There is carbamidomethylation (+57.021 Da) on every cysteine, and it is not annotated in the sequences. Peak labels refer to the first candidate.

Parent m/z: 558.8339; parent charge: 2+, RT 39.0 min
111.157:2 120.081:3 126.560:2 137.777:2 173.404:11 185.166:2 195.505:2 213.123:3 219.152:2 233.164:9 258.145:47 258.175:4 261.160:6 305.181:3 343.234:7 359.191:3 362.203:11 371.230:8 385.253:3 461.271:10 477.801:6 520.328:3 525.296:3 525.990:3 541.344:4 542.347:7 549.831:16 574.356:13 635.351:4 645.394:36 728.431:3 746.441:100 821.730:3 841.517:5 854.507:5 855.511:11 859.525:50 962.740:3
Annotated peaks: {"305.181": "y3 +SAK", "362.203": "y4 +G", "461.271": "y5 +V", "574.356": "y6 +L", "645.394": "y7 +A", "746.441": "y8 +T", "859.525": "y9 +L", "258.145": "b3 +SGL", "371.230": "b4 +L", "728.431": "y8-H2O", "841.517": "y9-H2O", "477.801": "y10-H2O++", "343.234": "a4", "549.831": "parent-H2O++"}
Likeliest peptide: SGLLTALVGSAK
Estimated probability: 0.99
Modifications: none; Chemical formula: C49H89N13O16; Explained intensity: 75%; Specificity: one end was not made by the enzyme; Residues the ladder does not order: S1-L3, S10-K12

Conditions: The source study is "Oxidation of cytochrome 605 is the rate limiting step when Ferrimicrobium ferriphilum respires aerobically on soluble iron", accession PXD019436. Taxonomy: Ferrimicrobium acidiphilum DSM 19497. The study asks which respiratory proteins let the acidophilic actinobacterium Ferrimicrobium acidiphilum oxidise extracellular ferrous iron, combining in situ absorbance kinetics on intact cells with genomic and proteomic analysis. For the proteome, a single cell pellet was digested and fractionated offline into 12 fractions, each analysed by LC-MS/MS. Conditions of this sample: strain: DSM 19497; material: cells. Digestion enzyme: trypsin. Instrument: Orbitrap Fusion, HCD.